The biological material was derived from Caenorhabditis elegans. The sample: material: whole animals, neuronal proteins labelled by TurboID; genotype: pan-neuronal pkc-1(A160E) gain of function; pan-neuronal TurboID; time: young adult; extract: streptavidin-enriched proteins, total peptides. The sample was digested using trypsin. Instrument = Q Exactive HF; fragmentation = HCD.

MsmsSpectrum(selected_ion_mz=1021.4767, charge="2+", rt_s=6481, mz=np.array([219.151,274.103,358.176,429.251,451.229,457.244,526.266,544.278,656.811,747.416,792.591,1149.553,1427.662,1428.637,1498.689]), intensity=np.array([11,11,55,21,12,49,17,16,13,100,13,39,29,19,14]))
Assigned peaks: 274.103 is internal SAD | 358.176 is b3 | 429.251 is a4 | 451.229 is y3 | 457.244 is b4 | 526.266 is b5-H2O | 544.278 is b5 | 656.811 is y11^2 | 747.416 is y6 | 1149.553 is y10 | 1427.662 is y12 | 1498.689 is y13
ID: [-17.0265]-QVFVSADYAESDPAKFER
Assignment confidence: high, 90%
PTMs: cyclisation to pyroglutamate on the N-terminus
Formula: C92H132N22O31
Calculated mass: 2040.9429 Da
Precursor mass error: -2.0 ppm
Matched intensity: 90%
Cleavages seen: 8 of 17
From protein: glutamate synthase (NADH) (CELE_W07E11.1, K8F7V7)